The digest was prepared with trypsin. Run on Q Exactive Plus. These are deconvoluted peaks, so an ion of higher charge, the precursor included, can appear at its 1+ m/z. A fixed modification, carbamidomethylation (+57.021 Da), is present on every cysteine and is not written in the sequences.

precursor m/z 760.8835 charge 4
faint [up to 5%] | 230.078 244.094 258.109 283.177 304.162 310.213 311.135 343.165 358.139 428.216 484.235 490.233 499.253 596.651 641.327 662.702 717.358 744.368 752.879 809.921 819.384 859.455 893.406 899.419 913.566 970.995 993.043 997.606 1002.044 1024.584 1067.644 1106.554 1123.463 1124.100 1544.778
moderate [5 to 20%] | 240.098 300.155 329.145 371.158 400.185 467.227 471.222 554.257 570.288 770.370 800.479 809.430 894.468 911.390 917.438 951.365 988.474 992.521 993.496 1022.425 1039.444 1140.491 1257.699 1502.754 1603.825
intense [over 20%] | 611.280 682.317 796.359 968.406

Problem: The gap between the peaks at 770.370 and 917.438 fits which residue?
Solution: gap=147.068; residue=phenylalanine (F); residue mass=147.068

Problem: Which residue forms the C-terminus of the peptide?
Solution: R, that is, arginine.

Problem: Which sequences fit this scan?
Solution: VAEQAAAEFAPGKHPVIAITAGDNAGSYER
How sure: 99%

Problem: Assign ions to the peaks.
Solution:
230.078  DN internal
240.098  EQ-H2O internal
244.094  AGD internal
258.109  EQ internal
283.177  PGK internal
300.155  b3
304.162  y2
310.213  PVI internal
311.135  AEQ-H2O internal
329.145  AEQ internal
358.139  AGDN internal
400.185  AEQA internal
428.216  b4
467.227  y3
499.253  b5
554.257  y4
570.288  b6
596.651  b18+++
611.280  y5
641.327  b7
682.317  y6
744.368  b15-NH3++
752.879  b15++
770.370  b8
796.359  y7
894.468  b18++
899.419  b9-H2O
911.390  y8
917.438  b9
968.406  y9
988.474  b10
1022.425  y10-NH3
1039.444  y10
1123.463  y11-NH3
1140.491  y11
1603.825  b16

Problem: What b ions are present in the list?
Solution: b3, b4, b5, b6, b7, b8, b9, b10, b15, b16 and b18.

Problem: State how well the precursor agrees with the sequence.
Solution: The theoretical m/z is 760.8835, which gives an error of 0.0 ppm.